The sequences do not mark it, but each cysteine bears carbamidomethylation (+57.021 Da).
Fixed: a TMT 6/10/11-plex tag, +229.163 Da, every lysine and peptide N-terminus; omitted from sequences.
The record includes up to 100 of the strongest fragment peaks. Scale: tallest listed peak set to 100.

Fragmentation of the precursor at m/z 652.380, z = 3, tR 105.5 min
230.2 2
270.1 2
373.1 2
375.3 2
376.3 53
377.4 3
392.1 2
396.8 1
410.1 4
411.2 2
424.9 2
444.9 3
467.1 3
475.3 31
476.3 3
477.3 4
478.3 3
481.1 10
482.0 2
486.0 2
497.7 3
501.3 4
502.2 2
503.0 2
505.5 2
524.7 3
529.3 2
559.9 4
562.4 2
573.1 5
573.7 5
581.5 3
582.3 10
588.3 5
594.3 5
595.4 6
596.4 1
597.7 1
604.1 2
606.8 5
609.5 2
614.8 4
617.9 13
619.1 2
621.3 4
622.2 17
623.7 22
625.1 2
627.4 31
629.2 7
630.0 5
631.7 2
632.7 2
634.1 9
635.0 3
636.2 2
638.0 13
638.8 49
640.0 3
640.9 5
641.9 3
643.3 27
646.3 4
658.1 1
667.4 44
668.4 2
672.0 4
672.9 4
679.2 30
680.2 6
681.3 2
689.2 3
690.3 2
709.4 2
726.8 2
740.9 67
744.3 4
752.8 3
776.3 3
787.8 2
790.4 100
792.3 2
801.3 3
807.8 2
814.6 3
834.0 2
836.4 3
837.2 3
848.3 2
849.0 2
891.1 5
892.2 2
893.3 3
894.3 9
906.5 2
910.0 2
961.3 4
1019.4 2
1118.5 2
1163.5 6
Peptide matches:
  QFTELLSDIGFVK, probability 0.99
Share of listed intensity explained: 57% | Source protein: Putative ATP-dependent RNA helicase DHX57 (Dhx57, Q6P5D3) | Location: 1167-1179 | Protein's organism: Mus musculus | Observed mass: 1954.118 Da | Residues whose order the peaks leave open: Q1-L5, S7-D8
Labelled peaks:
y1	376.3
y1 isotope	377.4
y2	475.3
y2 isotope	476.3
a2	477.3
b6(2+)	481.1
y7(2+)	497.7
b8(2+)	582.3
b3-18	588.3
y3	622.2
b9(2+)	638.8
b10(2+)	667.4
y4	679.2
y4 isotope	680.2
b11(2+)	740.9
b12(2+)	790.4
b5	848.3
b8	1163.5

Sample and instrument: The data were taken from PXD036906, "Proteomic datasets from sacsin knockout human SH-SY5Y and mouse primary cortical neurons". This one is from Mus musculus. Cleaved with trypsin. The peptide ions were fragmented by CID. Fragments were measured at unit resolution, so match them within 0.5 m/z.